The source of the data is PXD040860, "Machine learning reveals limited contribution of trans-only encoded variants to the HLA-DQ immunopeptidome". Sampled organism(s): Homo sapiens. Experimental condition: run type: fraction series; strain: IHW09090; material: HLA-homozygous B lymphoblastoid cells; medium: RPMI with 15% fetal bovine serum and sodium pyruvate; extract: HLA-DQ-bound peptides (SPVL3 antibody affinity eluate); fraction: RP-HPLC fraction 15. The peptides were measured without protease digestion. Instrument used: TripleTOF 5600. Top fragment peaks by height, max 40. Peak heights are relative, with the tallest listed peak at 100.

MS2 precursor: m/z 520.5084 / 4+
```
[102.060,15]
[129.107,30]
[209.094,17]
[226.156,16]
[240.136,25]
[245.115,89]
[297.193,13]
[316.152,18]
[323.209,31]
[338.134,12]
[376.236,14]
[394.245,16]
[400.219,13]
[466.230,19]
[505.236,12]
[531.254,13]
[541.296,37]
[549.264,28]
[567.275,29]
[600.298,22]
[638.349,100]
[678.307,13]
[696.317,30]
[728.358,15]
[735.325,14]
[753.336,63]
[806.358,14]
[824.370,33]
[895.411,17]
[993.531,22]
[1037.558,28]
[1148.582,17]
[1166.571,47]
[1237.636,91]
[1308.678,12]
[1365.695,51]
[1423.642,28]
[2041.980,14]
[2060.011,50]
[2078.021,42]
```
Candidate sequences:
#1 EPEKTEGAAEAKAEPPKAPE, 90%
Error: -5.9 ppm; Matched intensity: 64%; Bond coverage: 8 of 19; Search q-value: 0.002; Protein: Brain acid soluble protein 1 (BASP1, P80723); Location: 86-105; Species: Homo sapiens; Precursor neutral mass: 2078.004 Da; Residues whose order the peaks leave open: E1-E6, A9-E10, A11-E14, P16-K17, P19-E20
Fragment annotation:
245.115 → y2+ +PE
316.152 → y3+ +A
541.296 → y5+ +PK
638.349 → y6+ +P
1037.558 → y10+
1237.636 → y12+ +AE
1308.678 → y13+ +A
1365.695 → y14+ +G
1148.582 → y11-H2O+
209.094 → b2-H2O+
338.134 → b3-H2O+
466.230 → b4-H2O+
567.275 → b5-H2O+
696.317 → b6-H2O+
753.336 → b7-H2O+
824.370 → b8-H2O+
895.411 → b9-H2O+
226.156 → int(PK)
297.193 → int(PKA)
323.209 → int(PPK)
394.245 → int(PPKA)
400.219 → int(AEAK)